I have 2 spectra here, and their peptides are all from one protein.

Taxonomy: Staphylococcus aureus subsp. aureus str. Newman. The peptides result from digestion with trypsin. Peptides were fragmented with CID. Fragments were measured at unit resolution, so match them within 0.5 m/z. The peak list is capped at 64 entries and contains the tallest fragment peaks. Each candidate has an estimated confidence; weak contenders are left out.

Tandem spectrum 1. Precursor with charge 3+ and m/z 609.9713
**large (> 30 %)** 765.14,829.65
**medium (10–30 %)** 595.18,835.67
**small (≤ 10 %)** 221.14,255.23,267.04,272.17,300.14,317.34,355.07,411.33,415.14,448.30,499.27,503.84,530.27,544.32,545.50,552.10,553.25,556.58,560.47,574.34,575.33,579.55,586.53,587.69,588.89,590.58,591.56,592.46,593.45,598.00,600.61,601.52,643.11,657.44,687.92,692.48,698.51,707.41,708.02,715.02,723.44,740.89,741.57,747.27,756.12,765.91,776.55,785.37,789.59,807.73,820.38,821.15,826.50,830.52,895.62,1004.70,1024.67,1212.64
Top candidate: [Carbamidomethyl]-IEDELFETAKYDGIK
Est. probability: 85%
Assignments:
317.34,y3 +GIK
595.18,y5 +YD
448.30,y8^2 +TAK
586.53,y10^2 +FE
643.11,y11^2 +L
707.41,y12^2 +E
765.14,y13^2 +D
829.65,y14^2 +E
415.14,b3 +[Carbamidomethyl]-IED
820.38,y14-H2O^2
272.17,a2

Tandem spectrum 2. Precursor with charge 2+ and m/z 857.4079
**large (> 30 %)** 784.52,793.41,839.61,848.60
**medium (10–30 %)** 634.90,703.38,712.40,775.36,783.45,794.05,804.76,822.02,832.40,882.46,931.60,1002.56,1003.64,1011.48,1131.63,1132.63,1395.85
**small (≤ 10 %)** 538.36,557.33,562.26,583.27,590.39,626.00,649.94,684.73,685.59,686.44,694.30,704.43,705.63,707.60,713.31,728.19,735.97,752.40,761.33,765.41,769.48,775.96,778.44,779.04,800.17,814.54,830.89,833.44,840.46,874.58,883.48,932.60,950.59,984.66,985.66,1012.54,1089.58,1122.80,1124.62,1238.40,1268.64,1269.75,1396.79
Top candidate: ASTGEHEAVELRDGDK
Est. probability: 99%
Assignments:
590.39,y5
703.38,y6 +L
832.40,y7 +E
931.60,y8 +V
1002.56,y9 +A
1131.63,y10 +E
1268.64,y11 +H
634.90,y11^2
728.19,y13^2 +GE
778.44,y14^2 +T
822.02,y15^2 +S
583.27,b6
712.40,b7 +E
783.45,b8 +A
882.46,b9 +V
1011.48,b10 +E
1124.62,b11 +L
1395.85,b13 +RD
784.52,b15^2 +GD
686.44,y6-NH3
814.54,y7-H2O
984.66,y9-H2O
694.30,b7-H2O
765.41,b8-H2O
848.60,parent-H2O^2
704.43,y6 M+1
713.31,b7 M+1
833.44,y7 M+1
883.48,b9 M+1
932.60,y8 M+1
985.66,y9-H2O M+1
1003.64,y9 M+1
1012.54,b10 M+1
1132.63,y10 M+1
1269.75,y11 M+1
1396.79,b13 M+1

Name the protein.
Enolase (eno, A6QF85).

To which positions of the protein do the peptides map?
ASTGEHEAVELRDGDK (41-56), IEDELFETAKYDGIK (413-427).

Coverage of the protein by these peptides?
7% coverage, from 31 of 434 residues.